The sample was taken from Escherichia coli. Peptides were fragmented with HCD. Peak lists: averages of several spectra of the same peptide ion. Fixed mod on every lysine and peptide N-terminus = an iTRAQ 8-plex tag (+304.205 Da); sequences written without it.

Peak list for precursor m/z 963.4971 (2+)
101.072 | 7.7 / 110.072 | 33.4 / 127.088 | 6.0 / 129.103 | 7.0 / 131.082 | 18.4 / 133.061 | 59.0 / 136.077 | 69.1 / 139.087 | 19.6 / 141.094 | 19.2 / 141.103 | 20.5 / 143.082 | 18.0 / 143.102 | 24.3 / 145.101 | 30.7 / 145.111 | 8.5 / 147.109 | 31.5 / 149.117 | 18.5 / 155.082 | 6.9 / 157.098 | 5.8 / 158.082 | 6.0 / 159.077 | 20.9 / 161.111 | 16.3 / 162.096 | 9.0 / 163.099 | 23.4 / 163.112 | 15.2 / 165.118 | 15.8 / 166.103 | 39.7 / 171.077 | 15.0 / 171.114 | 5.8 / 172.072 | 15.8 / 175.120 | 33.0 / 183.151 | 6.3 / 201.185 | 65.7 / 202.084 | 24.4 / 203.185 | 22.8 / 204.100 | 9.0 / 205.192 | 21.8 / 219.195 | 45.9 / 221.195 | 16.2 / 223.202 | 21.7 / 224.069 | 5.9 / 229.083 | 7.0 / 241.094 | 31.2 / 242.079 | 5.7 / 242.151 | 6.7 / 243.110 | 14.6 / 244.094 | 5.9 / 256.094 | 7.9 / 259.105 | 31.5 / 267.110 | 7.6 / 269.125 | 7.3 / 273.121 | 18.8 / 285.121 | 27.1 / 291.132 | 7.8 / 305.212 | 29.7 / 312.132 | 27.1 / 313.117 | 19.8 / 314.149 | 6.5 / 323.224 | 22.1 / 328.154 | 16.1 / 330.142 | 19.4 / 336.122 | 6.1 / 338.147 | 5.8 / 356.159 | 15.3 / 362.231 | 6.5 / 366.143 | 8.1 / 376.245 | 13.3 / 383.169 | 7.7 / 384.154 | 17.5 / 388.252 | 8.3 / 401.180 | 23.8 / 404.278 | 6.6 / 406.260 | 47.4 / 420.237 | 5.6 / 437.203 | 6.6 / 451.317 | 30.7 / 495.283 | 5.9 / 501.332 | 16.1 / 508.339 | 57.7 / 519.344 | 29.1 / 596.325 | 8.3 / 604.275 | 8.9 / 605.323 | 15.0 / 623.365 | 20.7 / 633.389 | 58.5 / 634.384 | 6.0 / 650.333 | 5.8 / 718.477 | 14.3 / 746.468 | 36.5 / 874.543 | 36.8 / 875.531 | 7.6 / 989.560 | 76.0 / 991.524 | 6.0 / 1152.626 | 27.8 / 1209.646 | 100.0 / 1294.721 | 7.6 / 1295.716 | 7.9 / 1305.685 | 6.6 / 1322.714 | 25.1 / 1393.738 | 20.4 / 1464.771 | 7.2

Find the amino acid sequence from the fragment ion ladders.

Converting the precursor at m/z 963.4971 (2+) to neutral mass gives 1924.980 Da.

y series | from C-terminus | start H2O + H+ (19.018):
y1 133.061: +114.043 = N
y2 204.100: +71.039 = A
y3 291.132: +87.032 = S
y 604.275: +313.143 = residues left unassigned
Delta mass, final y ion to intact peptide (MH+): 1321.71 = residues left unassigned

For the b series, read from the N-terminus and start from a proton (1.007):
b1 406.260: +405.253 = T with the terminal +304.21
b2 519.344: +113.084 = L/I
b3 633.389: +114.045 = N
b4 746.468: +113.079 = L/I
b5 874.543: +128.075 = Q
b6 989.560: +115.017 = D
b7 1152.626: +163.066 = Y
b8 1209.646: +57.020 = G
b9 1322.714: +113.068 = L/I
b10 1393.738: +71.024 = A
b11 1464.771: +71.033 = A

The complement of y 291.132 lies 171.09 from b 1464.771: residues left unassigned

Sequence with mass gaps: TLNLQDYGLAA<gap 171.09>SAN. Any L could be I.

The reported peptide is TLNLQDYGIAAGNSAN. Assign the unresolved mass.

171.09 = GN (calculated 171.064)
Peptide mass: 1924.980 Da (calculated).

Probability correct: 0.99
Annotated peaks: y1 133.06, y2 204.10, y3 291.13, y7 604.28, b1 406.26, b2 519.34, b3 633.39, b4 746.47, b5 874.54, b6 989.56, b7 1152.63, b8 1209.65, b9 1322.71, b10 1393.74, b11 1464.77, y3-H2O 273.12, b2-H2O 501.33, b9-NH3 1305.69, a4 718.48, a9 1294.72, int. GNS-H2O 241.09, int. GIA 242.15, int. AGN 243.11, int. GNS 259.11, int. AAGN 314.15, int. AGNS 330.14, int. DYG 336.12, immonium Q 101.07, immonium Y 136.08, intact tag 305.21, b3 M+1 634.38, a9 M+1 1295.72